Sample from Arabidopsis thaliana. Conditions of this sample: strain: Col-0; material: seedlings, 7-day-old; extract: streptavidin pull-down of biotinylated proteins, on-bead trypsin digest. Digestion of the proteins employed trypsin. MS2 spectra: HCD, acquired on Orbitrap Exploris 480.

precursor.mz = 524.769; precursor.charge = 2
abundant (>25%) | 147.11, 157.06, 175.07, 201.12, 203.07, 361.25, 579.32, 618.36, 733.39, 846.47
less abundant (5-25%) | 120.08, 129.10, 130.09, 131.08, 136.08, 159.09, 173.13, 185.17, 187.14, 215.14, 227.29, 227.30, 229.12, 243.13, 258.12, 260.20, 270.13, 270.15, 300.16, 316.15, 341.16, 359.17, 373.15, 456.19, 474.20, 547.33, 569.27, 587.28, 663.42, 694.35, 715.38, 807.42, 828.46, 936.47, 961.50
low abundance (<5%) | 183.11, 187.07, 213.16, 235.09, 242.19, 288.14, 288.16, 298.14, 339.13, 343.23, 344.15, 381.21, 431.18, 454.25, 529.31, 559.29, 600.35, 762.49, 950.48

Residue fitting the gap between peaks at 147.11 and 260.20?
Taking the difference yields 113.09, in agreement with leucine or isoleucine (L/I), residue mass 113.08.

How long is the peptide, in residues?
Its length is 9 residues.

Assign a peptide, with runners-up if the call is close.
SDLDAWTLK, probability 0.99

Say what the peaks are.
733.39	y6
203.07	b2
175.07	a2
618.36	y5
846.47	y7
361.25	y3
201.12	DL-CO internal
147.11	y1
547.33	y4
260.20	y2
129.10	y1-H2O
159.09	W immonium
215.14	TL internal
229.12	DL internal
474.20	DAWT internal
130.09	y1-NH3
373.15	DAW internal
359.17	AWT internal
258.12	AW internal
961.50	y8
300.16	LDA internal
341.16	AWT-H2O internal
187.14	TL-CO internal
270.13	WT-H2O internal
715.38	y6-H2O
316.15	b3
828.46	y7-H2O
288.14	WT internal
431.18	b4
529.31	y4-H2O
344.15	DLD internal
298.14	b3-H2O
288.16	a3
242.19	y2-H2O
600.35	y5-H2O
187.07	DA internal
343.23	y3-H2O

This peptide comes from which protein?
Serine/threonine-protein kinase VPS15 (VPS15, Q9M0E5), residues 1220 to 1228 (not unique: other genes encoding it, 3).

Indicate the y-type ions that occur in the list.
y1, y2, y3, y4, y5, y6, y7 and y8.

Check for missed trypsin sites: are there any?
None.